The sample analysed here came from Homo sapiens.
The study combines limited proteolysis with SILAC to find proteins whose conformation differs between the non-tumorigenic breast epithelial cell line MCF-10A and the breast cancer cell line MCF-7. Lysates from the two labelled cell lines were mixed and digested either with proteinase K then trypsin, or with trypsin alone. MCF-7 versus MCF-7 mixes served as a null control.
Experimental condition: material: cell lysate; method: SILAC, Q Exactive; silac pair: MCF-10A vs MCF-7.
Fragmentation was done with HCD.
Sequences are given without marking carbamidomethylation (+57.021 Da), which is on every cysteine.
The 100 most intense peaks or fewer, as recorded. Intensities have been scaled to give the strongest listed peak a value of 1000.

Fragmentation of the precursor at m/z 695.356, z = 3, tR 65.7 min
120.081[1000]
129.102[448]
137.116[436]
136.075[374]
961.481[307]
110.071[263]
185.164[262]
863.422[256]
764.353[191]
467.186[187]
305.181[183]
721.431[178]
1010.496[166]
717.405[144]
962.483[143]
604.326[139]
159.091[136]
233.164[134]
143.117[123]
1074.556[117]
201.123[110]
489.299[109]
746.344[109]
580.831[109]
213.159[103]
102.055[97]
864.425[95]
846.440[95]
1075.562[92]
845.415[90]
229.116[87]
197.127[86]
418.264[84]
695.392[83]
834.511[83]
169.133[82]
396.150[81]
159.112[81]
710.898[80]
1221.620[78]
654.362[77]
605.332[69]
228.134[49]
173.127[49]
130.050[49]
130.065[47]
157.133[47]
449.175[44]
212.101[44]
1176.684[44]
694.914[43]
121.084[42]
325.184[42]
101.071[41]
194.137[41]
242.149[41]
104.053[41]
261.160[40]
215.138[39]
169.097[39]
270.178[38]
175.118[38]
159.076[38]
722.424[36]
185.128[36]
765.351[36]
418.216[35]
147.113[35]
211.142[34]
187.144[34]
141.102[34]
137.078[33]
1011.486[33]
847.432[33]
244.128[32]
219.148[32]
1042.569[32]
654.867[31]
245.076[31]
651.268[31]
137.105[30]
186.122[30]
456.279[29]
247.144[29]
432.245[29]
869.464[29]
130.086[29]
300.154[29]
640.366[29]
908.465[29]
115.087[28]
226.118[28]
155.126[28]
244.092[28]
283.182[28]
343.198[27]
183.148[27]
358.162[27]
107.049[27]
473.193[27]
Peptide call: EEHAPSIVFIDEIDAIGTK
Confidence: high, 99%
Modifications: none
Formula: C93H146N22O32
Theoretical neutral mass: 2083.0474 Da
Intensity explained: 63%
From protein: 26S proteasome regulatory subunit 4 (PSMC1, P62191)
Neutral mass: 2083.046 Da
Order not fixed by the main ion series: E1-H3, P5-S6, D11-E12, G17-T18
Explained peaks:
  102.06 a1
  110.07 imm. H
  120.08 imm. F
  121.08 imm. F iso1
  129.10 y1-H2O
  130.09 y1-NH3
  141.10 internal AP-CO
  147.11 y1
  157.13 internal AI-CO
  159.08 internal GT
  169.10 internal AP
  185.13 internal AI
  185.16 internal IV-CO
  201.12 y4-NH3++
  213.16 internal IV
  219.15 internal VF-CO
  229.12 internal ID
  233.16 internal FI-CO
  242.15 internal AIG
  245.08 internal DE
  247.14 internal VF
  261.16 internal FI
  300.15 internal IDA
  305.18 y3
  343.20 internal AIGT
  358.16 internal IDE
  396.15 b3
  418.26 y4
  449.18 b4-H2O
  467.19 b4
  489.30 y5
  604.33 y6
  605.33 y6 iso1
  651.27 b6
  717.41 y7
  746.34 b7-H2O
  764.35 b7
  765.35 b7 iso1
  845.42 b8-H2O
  863.42 b8
  864.43 b8 iso1
  961.48 y9
  962.48 y9 iso1
  1010.50 b9
  1074.56 y10
  1075.56 y10 iso1
  1221.62 y11